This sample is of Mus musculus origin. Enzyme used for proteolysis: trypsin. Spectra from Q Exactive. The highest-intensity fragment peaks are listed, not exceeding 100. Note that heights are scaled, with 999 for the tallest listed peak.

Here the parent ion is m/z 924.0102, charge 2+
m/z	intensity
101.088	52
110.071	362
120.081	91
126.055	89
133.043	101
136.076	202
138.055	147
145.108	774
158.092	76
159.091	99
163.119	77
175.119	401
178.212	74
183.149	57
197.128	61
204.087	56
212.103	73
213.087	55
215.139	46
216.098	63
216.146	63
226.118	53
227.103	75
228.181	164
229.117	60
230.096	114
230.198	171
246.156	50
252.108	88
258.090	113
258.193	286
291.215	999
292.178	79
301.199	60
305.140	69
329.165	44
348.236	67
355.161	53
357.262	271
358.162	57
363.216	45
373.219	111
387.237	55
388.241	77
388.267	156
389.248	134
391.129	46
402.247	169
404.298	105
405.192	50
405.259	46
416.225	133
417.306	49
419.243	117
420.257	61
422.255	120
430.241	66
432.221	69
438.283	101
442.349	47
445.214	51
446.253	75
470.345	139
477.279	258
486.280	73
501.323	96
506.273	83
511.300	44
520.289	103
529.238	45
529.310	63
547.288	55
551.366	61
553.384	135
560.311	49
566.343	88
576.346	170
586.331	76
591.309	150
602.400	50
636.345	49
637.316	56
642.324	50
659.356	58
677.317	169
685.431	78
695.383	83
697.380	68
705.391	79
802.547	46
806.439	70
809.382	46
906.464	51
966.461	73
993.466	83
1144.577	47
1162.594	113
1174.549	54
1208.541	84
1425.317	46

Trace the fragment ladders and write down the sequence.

The precursor is at m/z 924.0102, its charge is 2+, and its neutral mass is 1846.006 Da.

y ladder as read from the C-terminus, with water plus a proton (19.018) as the base:
y1 291.215: +272.197 = K(+144.10)
y2 420.257: +129.042 = E
y3 477.279: +57.022 = G
y4 576.346: +99.067 = V
y5 705.391: +129.045 = E
y6 806.439: +101.048 = T
y7 966.461: +160.022 = C(+57.02)
y9 1162.594: +196.133 = a mass that would fit P + V
From the last y ion to the whole peptide (MH+): 684.42 = an open gap

b ions read from the N-terminal end; the starting point is a proton (1.007):
b1 258.193: +257.186 = L/I with the terminal +144.10
b2 357.262: +99.069 = V
b3 470.345: +113.083 = L/I
b5 685.431: +215.086 = a mass that would fit N + T, or Q + S

Putting the steps together: [iTRAQ4plex]-LVL[gap 215.086][gap 196.133]C[Carbamidomethyl]TEVGEK[iTRAQ4plex]. This is not a full sequence. Mass does not tell L from I, so L stands for either.

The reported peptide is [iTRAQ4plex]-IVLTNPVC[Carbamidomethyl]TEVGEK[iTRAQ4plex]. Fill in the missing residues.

TN accounts for the 215.086 gap (calc. 215.091).
PV accounts for the 196.133 gap (calc. 196.121).
Calculated mass 1846.011 Da; observed 1846.006 Da.

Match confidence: 99%
Assigned peaks:
Imm-C(cam) 133.043
cleaved tag 145.108
a_1 230.198
b_1 258.193
y_1 291.215
b_2 357.262
int. C[Carbamidomethyl]TE 391.129
y_2-H2O 402.247
y_2 420.257
a_3 442.349
b_3 470.345
y_3 477.279
b_4-H2O 553.384
y_4 576.346
b_5 685.431
y_5 705.391
y_6 806.439
y_7 966.461
y_9-H2O 1144.577
y_9 1162.594